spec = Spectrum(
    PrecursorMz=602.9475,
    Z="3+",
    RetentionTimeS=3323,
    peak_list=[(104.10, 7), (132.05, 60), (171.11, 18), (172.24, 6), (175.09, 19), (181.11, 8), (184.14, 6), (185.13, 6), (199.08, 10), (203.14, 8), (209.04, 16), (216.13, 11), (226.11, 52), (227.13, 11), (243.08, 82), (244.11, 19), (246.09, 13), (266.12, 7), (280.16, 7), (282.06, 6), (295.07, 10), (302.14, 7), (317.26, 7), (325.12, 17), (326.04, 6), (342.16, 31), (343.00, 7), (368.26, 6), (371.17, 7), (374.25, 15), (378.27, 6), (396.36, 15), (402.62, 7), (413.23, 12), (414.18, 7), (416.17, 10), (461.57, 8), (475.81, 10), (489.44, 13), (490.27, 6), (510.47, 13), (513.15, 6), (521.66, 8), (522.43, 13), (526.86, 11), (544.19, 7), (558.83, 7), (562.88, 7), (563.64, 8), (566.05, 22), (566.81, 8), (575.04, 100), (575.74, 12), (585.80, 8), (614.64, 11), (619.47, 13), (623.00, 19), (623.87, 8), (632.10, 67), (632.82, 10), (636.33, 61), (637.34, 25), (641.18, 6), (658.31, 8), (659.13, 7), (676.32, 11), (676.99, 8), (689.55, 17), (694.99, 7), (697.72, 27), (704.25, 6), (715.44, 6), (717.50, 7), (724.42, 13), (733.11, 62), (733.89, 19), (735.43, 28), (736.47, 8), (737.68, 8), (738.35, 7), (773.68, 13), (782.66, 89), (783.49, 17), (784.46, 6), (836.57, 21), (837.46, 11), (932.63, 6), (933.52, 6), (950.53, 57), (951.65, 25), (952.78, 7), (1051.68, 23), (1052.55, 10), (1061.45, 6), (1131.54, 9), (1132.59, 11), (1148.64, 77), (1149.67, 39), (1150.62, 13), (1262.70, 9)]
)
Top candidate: ENPDNLSDFREEVSR
Assignment confidence: 99%
Modifications: none
Formula: C74H115N23O30
Monoisotopic mass: 1805.8180 Da
Share of listed intensity explained: 19%
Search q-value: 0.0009
Protein match: Calcium homeostasis modulator protein 2 (CALHM2, Q9HA72)
Taxon: Homo sapiens
Order not fixed by the main ion series: E1-N2, P3-D4, N5-L6, S7-E12
Assignments:
- y13++, 782.66
- y2++, 132.05
- b2-H2O+, 226.11
- b6++, 342.16
- y1+, 175.09
- y10++ or y5+, 619.47
- b13++ or y13-H2O++, 773.68
- y11++, 676.32
- a2+, 216.13
- b10-H2O++, 585.80
- y3++, 181.11
- y9++, 562.88

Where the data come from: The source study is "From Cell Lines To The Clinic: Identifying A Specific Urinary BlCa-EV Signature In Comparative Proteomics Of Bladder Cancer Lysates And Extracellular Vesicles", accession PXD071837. The sample was taken from Homo sapiens. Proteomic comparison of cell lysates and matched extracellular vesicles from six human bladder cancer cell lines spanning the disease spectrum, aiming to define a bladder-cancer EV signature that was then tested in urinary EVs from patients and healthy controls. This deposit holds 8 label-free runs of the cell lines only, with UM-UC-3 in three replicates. Digestion was done with trypsin. These are HCD spectra acquired on Orbitrap Eclipse. The fragment scans are low resolution (about ±0.5 m/z).